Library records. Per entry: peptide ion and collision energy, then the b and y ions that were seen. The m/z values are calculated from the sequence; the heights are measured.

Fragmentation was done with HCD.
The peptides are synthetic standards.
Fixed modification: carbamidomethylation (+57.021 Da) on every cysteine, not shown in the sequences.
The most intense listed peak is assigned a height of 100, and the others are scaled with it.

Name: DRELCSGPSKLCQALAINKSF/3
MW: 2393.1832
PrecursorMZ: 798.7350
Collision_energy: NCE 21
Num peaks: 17
166.086 15 y1
253.118 18 y2
381.213 18 y3
495.256 26 y4
514.262 10 b4
608.340 19 y5
622.309 20 b11^2
679.377 20 y6
702.324 10 b12^2
766.353 22 b13^2
801.872 34 b14^2
818.346 12 b7
858.414 46 b15^2
893.932 80 b16^2
950.474 100 b17^2
1007.496 81 b18^2
1071.543 49 b19^2

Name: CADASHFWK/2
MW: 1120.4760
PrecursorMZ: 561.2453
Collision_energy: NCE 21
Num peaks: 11
147.113 71 y1
232.075 65 b2
333.192 19 y2
347.102 41 b3
418.139 19 b4
617.319 18 y4
704.352 22 y5
775.389 42 y6
789.298 42 b7
890.416 100 y7
975.378 23 b8

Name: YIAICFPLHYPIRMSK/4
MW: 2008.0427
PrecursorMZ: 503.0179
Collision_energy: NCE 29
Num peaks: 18
147.113 9 y1
277.155 10 b2
348.192 6 b3
414.566 4 y10^3
516.276 11 y8^2
516.932 16 y12^3
554.627 8 y13^3
572.818 3 y9^2
578.306 10 y14^3
621.345 39 y10^2
694.879 31 y11^2
731.423 15 y6
774.894 100 y12^2
831.436 10 y13^2
866.955 8 y14^2
894.487 9 y7
1031.546 4 y8
1241.682 4 y10

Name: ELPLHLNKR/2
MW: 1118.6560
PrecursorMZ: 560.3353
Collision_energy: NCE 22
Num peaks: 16
175.119 4 y1
243.134 5 b2
303.214 1 y2
334.204 3 y5^2
340.187 1 b3
417.257 2 y3
439.272 100 y7^2
453.271 1 b4
495.814 11 y8^2
530.341 4 y4
590.330 1 b5
667.400 6 y5
703.414 1 b6
780.484 2 y6
877.537 10 y7
945.552 2 b8

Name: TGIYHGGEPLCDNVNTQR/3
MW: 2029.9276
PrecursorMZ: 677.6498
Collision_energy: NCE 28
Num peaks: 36
159.076 8 b2
175.119 16 y1
272.160 9 b3
303.178 9 y2
309.172 2 y5^2
404.225 20 y3
408.188 5 b8^2
435.224 2 b4
456.714 79 b9^2
503.722 11 y8^2
513.256 10 b10^2
518.268 87 y4
560.264 2 y9^2
572.283 12 b5
593.271 9 b11^2
608.791 18 y10^2
617.337 30 y5
629.304 6 b6
650.785 4 b12^2
673.312 2 y11^2
686.326 7 b7
707.806 8 b13^2
731.379 37 y6
757.341 10 b14^2
814.362 2 b15^2
815.368 100 b8
846.406 66 y7
880.394 3 y15^2
912.421 11 b9
1006.437 70 y8
1025.505 57 b10
1119.521 4 y9
1185.536 3 b11
1216.574 2 y10
1300.563 5 b12
1414.606 4 b13